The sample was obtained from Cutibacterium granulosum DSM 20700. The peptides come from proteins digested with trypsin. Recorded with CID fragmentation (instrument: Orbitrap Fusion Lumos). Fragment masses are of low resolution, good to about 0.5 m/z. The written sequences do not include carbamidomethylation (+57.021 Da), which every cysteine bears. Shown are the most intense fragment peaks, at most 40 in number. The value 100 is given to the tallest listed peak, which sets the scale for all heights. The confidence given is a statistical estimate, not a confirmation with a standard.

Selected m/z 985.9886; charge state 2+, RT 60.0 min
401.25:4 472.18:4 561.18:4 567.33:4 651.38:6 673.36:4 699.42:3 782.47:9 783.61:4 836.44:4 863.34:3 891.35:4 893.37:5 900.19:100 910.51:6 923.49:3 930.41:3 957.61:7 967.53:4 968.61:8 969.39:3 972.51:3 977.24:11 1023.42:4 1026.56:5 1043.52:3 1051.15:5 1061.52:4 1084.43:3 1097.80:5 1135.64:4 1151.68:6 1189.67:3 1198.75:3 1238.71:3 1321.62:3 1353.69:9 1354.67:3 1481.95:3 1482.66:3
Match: ATPGYQDSQIQMSYLLR
Reliability: firm
Close rivals: none close
Mods: none
Error: +3.0 ppm
Cleavages seen: 8 of 16
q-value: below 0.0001
Species: Cutibacterium granulosum
Precursor neutral mass: 1969.963 Da
Marked peaks:
401.25: y3
472.18: b5-18
567.33: y9-18^2+
651.38: y5
782.47: y6
783.61: y6 13C
900.19: y15^2+
910.51: y7
930.41: b9-18
977.24: precursor-18^2+
1043.52: b10-18
1061.52: b10
1151.68: y9
1189.67: b11
1238.71: y10
1353.69: y11
1354.67: y11 13C